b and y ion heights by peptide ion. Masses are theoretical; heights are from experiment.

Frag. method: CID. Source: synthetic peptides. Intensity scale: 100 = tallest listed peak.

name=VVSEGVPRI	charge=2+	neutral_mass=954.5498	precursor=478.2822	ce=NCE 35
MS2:
199.144/27.0 (b2); 286.176/5.0 (b3); 288.203/1.0 (y2); 379.214/23.0 (y7 2+); 385.256/44.0 (y3); 412.735/4.0 (b8 2+)
415.219/8.0 (b4); 428.748/6.0 (y8 2+); 484.324/6.0 (y4); 541.346/31.0 (y5); 571.309/17.0 (b6); 670.388/9.0 (y6)
757.420/100.0 (y7); 856.489/1.0 (y8)
$$$$

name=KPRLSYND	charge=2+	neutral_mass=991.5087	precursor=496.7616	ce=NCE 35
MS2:
226.155/2.0 (b2); 248.088/11.0 (y2); 373.221/9.0 (b6 2+); 382.256/5.0 (b3); 411.151/3.0 (y3); 430.243/100.0 (b7 2+)
432.714/7.0 (y7 2+); 582.372/3.0 (b5); 611.267/2.0 (y5); 745.436/19.0 (b6); 767.368/10.0 (y6); 864.421/46.0 (y7)
$$$$

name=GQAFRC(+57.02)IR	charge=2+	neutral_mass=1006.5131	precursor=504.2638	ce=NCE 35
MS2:
175.119/54.3 (y1); 186.087/47.8 (b2); 257.124/26.1 (b3); 288.203/19.6 (y2); 302.671/2.2 (y4 2+); 360.666/2.2 (b6 2+)
376.205/15.2 (y5 2+); 404.193/4.3 (b4); 411.724/26.1 (y6 2+); 417.208/4.3 (b7 2+); 448.234/54.3 (y3); 475.753/13.0 (y7 2+)
560.294/23.9 (b5); 604.335/4.3 (y4); 720.325/28.3 (b6); 751.403/6.5 (y5); 822.440/6.5 (y6); 833.409/100.0 (b7)
$$$$

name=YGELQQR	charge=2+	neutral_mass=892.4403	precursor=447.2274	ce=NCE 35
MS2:
175.119/20.0 (y1); 221.092/55.0 (b2); 272.664/2.0 (y4 2+); 303.178/54.0 (y2); 337.185/4.0 (y5 2+); 350.135/61.0 (b3)
365.696/6.0 (y6 2+); 431.236/100.0 (y3); 463.219/23.0 (b4); 544.320/98.0 (y4); 591.277/14.0 (b5); 673.363/60.0 (y5)
719.336/7.0 (b6); 730.384/59.0 (y6)
$$$$

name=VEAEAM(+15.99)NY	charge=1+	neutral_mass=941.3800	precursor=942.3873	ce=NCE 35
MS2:
296.124/5.0 (y2); 300.155/3.0 (b3); 429.198/11.0 (b4); 443.159/62.0 (y3); 500.235/12.0 (b5); 514.197/51.0 (y4)
643.239/15.0 (y5); 647.271/81.0 (b6); 714.276/100.0 (y6); 761.313/87.0 (b7); 843.319/12.0 (y7)
$$$$

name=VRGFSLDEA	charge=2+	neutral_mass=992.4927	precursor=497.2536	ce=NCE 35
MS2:
219.098/5.0 (y2); 256.177/3.0 (b2); 334.124/7.0 (y3); 388.208/14.0 (b7 2+); 447.209/3.0 (y4); 447.719/1.0 (y8 2+)
452.730/100.0 (b8 2+); 460.267/7.0 (b4); 534.241/4.0 (y5); 547.299/5.0 (b5); 660.383/23.0 (b6); 681.309/1.0 (y6)
738.330/4.0 (y7); 775.410/29.0 (b7); 904.452/8.0 (b8)
$$$$

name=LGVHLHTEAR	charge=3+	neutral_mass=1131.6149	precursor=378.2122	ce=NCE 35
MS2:
171.113/5.0 (b2); 238.627/4.0 (y4 2+); 246.156/11.0 (y2); 270.181/2.0 (b3); 307.156/3.0 (y5 2+); 329.195/11.0 (b6 2+)
363.698/9.0 (y6 2+); 407.240/5.0 (b4); 432.228/28.0 (y7 2+); 444.240/1.0 (b8 2+); 476.246/10.0 (y4); 481.762/19.0 (y8 2+)
510.273/100.0 (y9 2+); 613.305/4.0 (y5); 657.383/2.0 (b6); 726.389/2.0 (y6)
$$$$

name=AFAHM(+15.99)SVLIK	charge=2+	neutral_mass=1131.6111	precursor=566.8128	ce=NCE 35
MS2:
219.113/10.0 (b2); 260.197/10.0 (y2); 290.150/4.0 (b3); 373.281/10.0 (y3); 380.676/1.0 (b7 2+); 422.241/56.0 (y7 2+)
427.209/15.0 (b4); 437.218/6.0 (b8 2+); 457.760/100.0 (y8 2+); 472.349/4.0 (y4); 493.760/2.0 (b9 2+); 531.294/20.0 (y9 2+)
559.381/45.0 (y5); 574.244/2.0 (b5); 661.276/3.0 (b6); 706.417/25.0 (y6); 760.345/9.0 (b7); 843.476/18.0 (y7)
873.429/26.0 (b8); 914.513/19.0 (y8); 986.513/32.0 (b9)
$$$$

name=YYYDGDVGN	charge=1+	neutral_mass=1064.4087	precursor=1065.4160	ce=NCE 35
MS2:
327.134/5.0 (b2); 461.199/8.0 (y5); 490.197/4.0 (b3); 576.226/14.0 (y6); 605.224/13.0 (b4); 662.246/6.0 (b5)
739.289/30.0 (y7); 777.273/45.0 (b6); 876.341/100.0 (b7); 902.353/3.0 (y8); 933.362/46.0 (b8)
$$$$